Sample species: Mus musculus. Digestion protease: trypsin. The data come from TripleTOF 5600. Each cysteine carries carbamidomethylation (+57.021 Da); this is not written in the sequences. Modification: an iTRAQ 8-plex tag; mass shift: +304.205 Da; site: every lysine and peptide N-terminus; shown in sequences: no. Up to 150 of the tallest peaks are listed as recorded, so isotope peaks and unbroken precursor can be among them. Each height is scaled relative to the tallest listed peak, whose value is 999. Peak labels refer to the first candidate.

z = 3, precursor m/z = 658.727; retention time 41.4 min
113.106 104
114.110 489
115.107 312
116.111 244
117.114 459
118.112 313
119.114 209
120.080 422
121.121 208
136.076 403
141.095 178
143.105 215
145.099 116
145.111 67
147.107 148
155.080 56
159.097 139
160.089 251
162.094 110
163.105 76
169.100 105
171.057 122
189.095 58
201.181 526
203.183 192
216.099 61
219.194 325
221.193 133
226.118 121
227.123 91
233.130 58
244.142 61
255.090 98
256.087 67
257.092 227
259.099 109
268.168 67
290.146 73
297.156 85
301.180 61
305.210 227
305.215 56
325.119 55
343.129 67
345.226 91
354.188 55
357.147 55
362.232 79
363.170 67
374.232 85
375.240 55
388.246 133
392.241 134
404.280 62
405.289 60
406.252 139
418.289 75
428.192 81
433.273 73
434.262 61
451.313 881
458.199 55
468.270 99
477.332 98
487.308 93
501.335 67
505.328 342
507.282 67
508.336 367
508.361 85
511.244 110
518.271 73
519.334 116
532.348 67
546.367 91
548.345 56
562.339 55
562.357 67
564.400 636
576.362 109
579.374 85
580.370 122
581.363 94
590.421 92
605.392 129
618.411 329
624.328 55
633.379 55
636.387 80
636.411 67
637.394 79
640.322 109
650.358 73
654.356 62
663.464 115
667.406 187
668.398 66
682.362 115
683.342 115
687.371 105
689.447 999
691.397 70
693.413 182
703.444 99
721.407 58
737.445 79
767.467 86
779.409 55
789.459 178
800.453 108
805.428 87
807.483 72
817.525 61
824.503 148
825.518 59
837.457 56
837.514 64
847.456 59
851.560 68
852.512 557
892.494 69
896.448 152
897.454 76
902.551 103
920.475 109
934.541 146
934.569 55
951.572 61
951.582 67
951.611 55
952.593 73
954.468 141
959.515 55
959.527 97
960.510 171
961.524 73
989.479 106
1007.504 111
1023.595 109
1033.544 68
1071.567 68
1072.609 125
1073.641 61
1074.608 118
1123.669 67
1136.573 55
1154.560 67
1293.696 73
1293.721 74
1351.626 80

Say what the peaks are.
y1 +K 451.31 | y2 +L 564.40 | y3 +V 663.46 | y7 1023.60 | b1 +S 392.24 | b2 +L 505.33 | b3 +I 618.41 | b4 +A 689.45 | b5 +Y 852.51 | b6 +V 951.58 | b10-18 1293.70 | a2 477.33 | a3 590.42 | imm Y 136.08 | whole tag 305.21 | reporter 113.11 | reporter 114.11 | reporter 115.11 | reporter 116.11 | reporter 117.11 | reporter 118.11 | reporter 119.11 | reporter 121.12 | b6+i 952.59

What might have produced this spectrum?
SLIAYVGDSTVLK
Certainty: 0.99